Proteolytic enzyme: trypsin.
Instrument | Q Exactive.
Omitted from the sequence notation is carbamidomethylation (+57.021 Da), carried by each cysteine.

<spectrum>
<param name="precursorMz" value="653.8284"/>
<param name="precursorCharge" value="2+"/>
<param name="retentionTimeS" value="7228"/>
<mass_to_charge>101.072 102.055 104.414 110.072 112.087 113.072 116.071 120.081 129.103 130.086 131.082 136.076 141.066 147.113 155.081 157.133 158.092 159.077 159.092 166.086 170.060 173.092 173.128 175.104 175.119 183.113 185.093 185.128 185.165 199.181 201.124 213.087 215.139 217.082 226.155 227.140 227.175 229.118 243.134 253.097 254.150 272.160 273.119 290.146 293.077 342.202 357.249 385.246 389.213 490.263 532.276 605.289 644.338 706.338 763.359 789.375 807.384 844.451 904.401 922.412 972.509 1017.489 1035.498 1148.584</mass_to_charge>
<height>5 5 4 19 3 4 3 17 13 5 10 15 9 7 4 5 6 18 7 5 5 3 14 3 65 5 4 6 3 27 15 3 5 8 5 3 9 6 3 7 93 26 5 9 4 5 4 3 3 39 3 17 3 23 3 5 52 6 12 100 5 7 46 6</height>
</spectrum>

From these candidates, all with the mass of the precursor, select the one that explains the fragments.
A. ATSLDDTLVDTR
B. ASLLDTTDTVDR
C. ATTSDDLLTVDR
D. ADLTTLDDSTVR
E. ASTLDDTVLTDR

Answer: B
A count of matched b and y ions gives 3 for A, 13 for B, 5 for C, 1 for D and 4 for E.

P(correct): 0.99
Peak identities: 112.087 imm R-NH3; 131.082 a(2); 141.066 b(2)-H2O; 158.092 y(1)-NH3; 159.077 b(2); 173.128 internal SL-CO; 175.119 y(1); 183.113 internal SL-H2O; 199.181 internal LL-CO; 201.124 internal SL; 217.082 internal DT; 227.175 internal LL; 229.118 internal LD; 254.150 b(3)-H2O; 272.160 b(3); 273.119 y(2)-NH3; 290.146 y(2); 342.202 internal LLD; 357.249 a(4); 385.246 b(4); 389.213 y(3); 490.263 y(4); 605.289 y(5); 706.338 y(6); 789.375 y(7)-H2O; 807.384 y(7); 904.401 y(8)-H2O; 922.412 y(8); 1017.489 y(9)-H2O; 1035.498 y(9); 1148.584 y(10)